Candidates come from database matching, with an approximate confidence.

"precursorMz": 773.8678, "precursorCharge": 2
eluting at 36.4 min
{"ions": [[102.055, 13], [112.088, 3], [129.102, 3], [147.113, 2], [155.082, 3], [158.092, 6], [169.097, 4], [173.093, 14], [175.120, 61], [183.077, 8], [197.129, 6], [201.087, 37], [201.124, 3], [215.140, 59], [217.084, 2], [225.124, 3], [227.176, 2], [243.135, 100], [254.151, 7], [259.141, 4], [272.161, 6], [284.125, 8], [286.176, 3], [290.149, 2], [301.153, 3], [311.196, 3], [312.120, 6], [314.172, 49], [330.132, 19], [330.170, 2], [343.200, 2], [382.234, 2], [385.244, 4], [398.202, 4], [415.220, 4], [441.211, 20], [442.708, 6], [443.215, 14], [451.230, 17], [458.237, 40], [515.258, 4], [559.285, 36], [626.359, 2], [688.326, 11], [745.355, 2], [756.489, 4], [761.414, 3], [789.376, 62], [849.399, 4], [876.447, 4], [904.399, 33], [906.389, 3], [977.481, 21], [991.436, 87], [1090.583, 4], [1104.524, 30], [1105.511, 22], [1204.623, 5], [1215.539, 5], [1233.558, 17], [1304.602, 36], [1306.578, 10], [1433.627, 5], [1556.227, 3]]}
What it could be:
  IEAELSDTETPADR [very high, 99%]
Mods: none
Theoretical neutral mass: 1545.7158 Da
Intensity explained: 82%
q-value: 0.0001
Neutral mass: 1545.721 Da
Stretches of unproven order: I1-E2, P11-A12
Peak assignments:
E immonium: 102.06
R-NH3 immonium: 112.09
y1-NH3: 158.09
int(PA): 169.10
int(EA-CO): 173.09
y1: 175.12
int(EA-H2O): 183.08
int(EA): 201.09
int(LS): 201.12
a2: 215.14
int(DT): 217.08
b2-H2O: 225.12
b2: 243.14
int(PAD): 284.13
a3: 286.18
y2: 290.15
int(EAE-H2O): 312.12
b3: 314.17
int(EAE): 330.13
a4: 415.22
y4-NH3: 441.21
b4: 443.22
y4: 458.24
y5: 559.29
y6: 688.33
y7: 789.38
y8: 904.40
y9: 991.44
y10: 1104.52
y11: 1233.56
y12: 1304.60

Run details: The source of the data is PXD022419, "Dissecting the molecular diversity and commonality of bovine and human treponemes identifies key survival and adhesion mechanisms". Recorded for this sample: organism: Treponema sp. T19; material: cell pellet. The protease used was trypsin. Tandem mass spectra were obtained on Q Exactive.